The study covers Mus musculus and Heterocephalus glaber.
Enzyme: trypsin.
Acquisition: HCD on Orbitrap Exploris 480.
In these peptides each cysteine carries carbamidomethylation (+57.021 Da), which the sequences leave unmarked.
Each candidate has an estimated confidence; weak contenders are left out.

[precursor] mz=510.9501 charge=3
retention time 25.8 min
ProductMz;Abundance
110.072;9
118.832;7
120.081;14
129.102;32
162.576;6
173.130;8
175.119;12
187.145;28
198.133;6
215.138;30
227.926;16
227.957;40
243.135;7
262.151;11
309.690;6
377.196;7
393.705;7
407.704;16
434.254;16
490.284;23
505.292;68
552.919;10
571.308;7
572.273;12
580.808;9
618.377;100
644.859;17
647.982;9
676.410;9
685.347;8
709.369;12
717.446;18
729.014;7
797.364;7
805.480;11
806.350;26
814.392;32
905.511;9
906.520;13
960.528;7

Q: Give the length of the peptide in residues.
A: 13 residues long.

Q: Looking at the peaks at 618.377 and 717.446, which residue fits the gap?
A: The two peaks differ by 99.069; this matches valine (V), residue mass 99.068.

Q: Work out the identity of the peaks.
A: y1-H2O at 129.102, a2 at 215.138, b2 at 243.135, y5(2+) at 309.690, b7(2+) at 407.704, y3 at 434.254, y4 at 505.292, b5 at 571.308, y10(2+) at 580.808, y5 at 618.377, y11(2+) at 644.859, b6 at 685.347, y12(2+) at 709.369, y6 at 717.446, b7-NH3 at 797.364, b7 at 814.392, y8 at 960.528

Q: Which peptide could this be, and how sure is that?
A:
* LEKAENEVLAMRK | 99%